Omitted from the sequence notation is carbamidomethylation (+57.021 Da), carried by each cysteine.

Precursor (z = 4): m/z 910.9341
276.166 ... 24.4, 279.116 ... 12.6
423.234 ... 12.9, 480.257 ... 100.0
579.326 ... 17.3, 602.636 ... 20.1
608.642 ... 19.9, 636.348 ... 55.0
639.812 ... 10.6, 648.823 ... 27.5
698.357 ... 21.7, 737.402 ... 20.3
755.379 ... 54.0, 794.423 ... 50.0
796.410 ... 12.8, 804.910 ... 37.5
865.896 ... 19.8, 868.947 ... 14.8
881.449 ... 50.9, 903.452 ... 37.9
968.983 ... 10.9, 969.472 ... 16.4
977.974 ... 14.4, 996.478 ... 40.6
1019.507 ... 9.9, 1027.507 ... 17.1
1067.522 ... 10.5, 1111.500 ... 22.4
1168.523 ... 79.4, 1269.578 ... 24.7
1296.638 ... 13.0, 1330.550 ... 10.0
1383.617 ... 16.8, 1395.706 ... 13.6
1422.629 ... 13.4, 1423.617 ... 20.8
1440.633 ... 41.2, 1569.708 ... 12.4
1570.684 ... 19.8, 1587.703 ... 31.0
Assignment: TLNKLDHNMGTAVNVQSMVFGNTGDDSGTGVGFTR (0.99)
PTMs: none; Elemental formula: C152H242N46O54S2; Bonds covered: 23 of 34; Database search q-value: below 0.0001; Protein: Pyruvate, phosphate dikinase (QR46_0698, A0A132NZX6); Position in protein: 231-265; Species: Giardia duodenalis; Observed mass: 3639.707 Da
Peak annotations:
480.257,y4
1168.523,y12
636.348,y6
755.379,b14(2+)
881.449,y9
794.423,y8
1440.633,y15
996.478,y10
903.452,b17-18(2+)
804.910,b15(2+)
1587.703,y16
648.823,b12(2+)
1269.578,y13
276.166,y2
1111.500,y11
698.357,b13(2+)
1423.617,y15-17
737.402,y7
608.642,b17(3+)
1570.684,y16-17
579.326,y5
1027.507,b19(2+)
1383.617,y14
969.472,b18-17(2+)
868.947,b16(2+)
977.974,b18(2+)
1395.706,b13
1422.629,y15-18
1296.638,b12
423.234,y3
796.410,b15-17(2+)
1569.708,y16-18
968.983,b18-18(2+)
639.812,b12-18(2+)
1067.522,b9

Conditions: The sample was prepared from Giardia duodenalis assemblage B. Recorded for this sample: strain: WBC6; material: trophozoites; genotype: wild type (untransfected); medium: modified TYI-S-33. The proteins underwent trypsin digestion. The instrument in this experiment was Q Exactive HF; ions were fragmented by HCD.